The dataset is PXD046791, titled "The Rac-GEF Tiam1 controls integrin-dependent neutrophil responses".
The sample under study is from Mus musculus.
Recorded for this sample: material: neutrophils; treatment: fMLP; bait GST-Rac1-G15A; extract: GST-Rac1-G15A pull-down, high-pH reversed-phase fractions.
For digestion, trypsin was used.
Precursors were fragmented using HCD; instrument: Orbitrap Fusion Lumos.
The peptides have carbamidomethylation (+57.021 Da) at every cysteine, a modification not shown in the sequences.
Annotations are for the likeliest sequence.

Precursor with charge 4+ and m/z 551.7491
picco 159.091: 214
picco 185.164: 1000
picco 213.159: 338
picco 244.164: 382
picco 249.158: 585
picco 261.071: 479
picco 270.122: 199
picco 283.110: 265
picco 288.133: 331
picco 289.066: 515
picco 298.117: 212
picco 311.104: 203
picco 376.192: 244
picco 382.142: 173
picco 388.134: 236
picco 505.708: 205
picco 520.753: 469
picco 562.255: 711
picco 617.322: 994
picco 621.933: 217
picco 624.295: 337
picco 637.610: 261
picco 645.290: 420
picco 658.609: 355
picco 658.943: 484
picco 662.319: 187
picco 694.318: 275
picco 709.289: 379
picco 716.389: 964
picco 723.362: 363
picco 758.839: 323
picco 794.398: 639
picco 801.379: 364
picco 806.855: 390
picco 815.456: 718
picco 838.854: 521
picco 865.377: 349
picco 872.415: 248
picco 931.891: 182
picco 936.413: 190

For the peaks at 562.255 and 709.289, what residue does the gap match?
Gap of 147.034 observed, consistent with residue mass 147.035 for methionine (M) with oxidation.

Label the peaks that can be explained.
{"159.091": "W immonium", "185.164": "a2", "213.159": "b2", "376.192": "y3", "562.255": "y5", "645.290": "y6-CH4SO", "662.319": "y13-CH4SO++", "694.318": "y13++", "709.289": "y6", "758.839": "y14++", "801.379": "y8-CH4SO", "806.855": "y15-CH4SO++", "838.854": "y15++", "865.377": "y8", "872.415": "y9-CH4SO", "931.891": "y16++", "936.413": "y9"}

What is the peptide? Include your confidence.
- LVEWCEAKDHAGVM(ox)GESNR	very high, 99%

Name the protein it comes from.
Rap1 GTPase-GDP dissociation stimulator 1 (Rap1gds1, E9Q912), residues 450 to 468; number of other genes with the same peptide: 1.

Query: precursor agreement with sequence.
Using the theoretical m/z of 551.7519, one obtains an error of -5.1 ppm.

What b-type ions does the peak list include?
b2.

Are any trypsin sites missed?
It contains 1, located after K8.